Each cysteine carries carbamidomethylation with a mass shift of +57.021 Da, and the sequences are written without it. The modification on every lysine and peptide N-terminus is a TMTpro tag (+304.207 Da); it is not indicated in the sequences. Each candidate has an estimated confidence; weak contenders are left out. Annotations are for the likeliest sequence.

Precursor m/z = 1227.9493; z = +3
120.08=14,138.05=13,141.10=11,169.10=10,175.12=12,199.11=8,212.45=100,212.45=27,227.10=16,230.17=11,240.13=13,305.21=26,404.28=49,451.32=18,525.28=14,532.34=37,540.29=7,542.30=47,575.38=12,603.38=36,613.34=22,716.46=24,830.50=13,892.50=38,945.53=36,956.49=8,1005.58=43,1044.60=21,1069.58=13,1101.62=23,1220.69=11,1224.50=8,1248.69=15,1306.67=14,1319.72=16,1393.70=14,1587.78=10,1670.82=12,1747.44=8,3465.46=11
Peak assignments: imm F 120.08 | int AP-CO 141.10 | int AP 169.10 | y1 175.12 | int PE-CO 199.11 | int PE 227.10 | int PAA 240.13 | intact tag 305.21 | b1 404.28 | y5-NH3 525.28 | b2 532.34 | y5 542.30 | a3 575.38 | b3 603.38 | y6 613.34 | b4 716.46 | b5 830.50 | y9-CH4SO 892.50 | b6 945.53 | y9 956.49 | y10-CH4SO 1005.58 | b7 1044.60 | y10 1069.58 | b8 1101.62 | a9 1220.69 | b9 1248.69 | y13-CH4SO 1306.67 | b10 1319.72 | y14-CH4SO 1393.70 | y16-CH4SO 1587.78
Suggested sequence: VQALNDVGFAPEPAAVM(+15.99)GHSGEDLPM(+15.99)VAPGNVR
Chance of being right: 90%
Modified residues: oxidation on M17 and oxidation on M26
Elemental formula: C153[13C]7H254N42[15N]2O51S2
Backbone bonds with an ion: 15 of 32
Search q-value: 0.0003
Precursor neutral mass: 3680.826 Da
Stretches of unproven order: P11-D23, P25-V27, P29-V32

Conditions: This sample is of Rattus norvegicus origin. Conditions of this sample: material: whole brain. The enzyme used for digestion was trypsin. The instrument in this experiment was Orbitrap Fusion; ions were fragmented by HCD.